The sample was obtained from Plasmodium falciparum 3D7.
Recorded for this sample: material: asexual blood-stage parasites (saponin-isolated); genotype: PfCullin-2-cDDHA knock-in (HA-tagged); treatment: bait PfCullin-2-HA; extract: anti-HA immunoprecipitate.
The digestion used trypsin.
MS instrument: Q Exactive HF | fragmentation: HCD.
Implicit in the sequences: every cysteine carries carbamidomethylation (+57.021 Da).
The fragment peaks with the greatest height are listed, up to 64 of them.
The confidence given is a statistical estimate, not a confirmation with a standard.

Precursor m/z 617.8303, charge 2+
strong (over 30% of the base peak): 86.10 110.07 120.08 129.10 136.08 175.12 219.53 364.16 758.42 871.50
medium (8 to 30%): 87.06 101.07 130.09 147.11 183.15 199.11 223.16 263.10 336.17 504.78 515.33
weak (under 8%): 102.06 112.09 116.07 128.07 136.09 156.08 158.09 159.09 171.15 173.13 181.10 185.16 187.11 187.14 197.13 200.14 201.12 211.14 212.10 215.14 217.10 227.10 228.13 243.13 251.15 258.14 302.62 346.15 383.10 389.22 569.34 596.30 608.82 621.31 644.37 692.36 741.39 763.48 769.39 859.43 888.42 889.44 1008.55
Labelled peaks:
- 175.12: y1
- 515.33: y4
- 644.37: y5
- 758.42: y6
- 871.50: y7
- 1008.55: y8
- 504.78: y8++
- 227.10: b2
- 364.16: b3
- 158.09: y1-NH3
- 741.39: y6-NH3
- 346.15: b3-H2O
- 128.07: a1
- 199.11: a2
- 336.17: a3
- 608.82: precursor-H2O++
- 200.14: internal IN-CO
- 215.14: internal EL-CO
- 223.16: internal HI-CO
- 228.13: internal IN
- 243.13: internal EL
- 251.15: internal HI
- 86.10: immonium L/I
- 87.06: immonium N
- 102.06: immonium E
- 110.07: immonium H
- 112.09: immonium R-NH3
Plausible peptides:
1. [Delta:H(2)C(2)]-EAHINELINR (confidence 0.80)
Precursor neutral mass: 1233.646 Da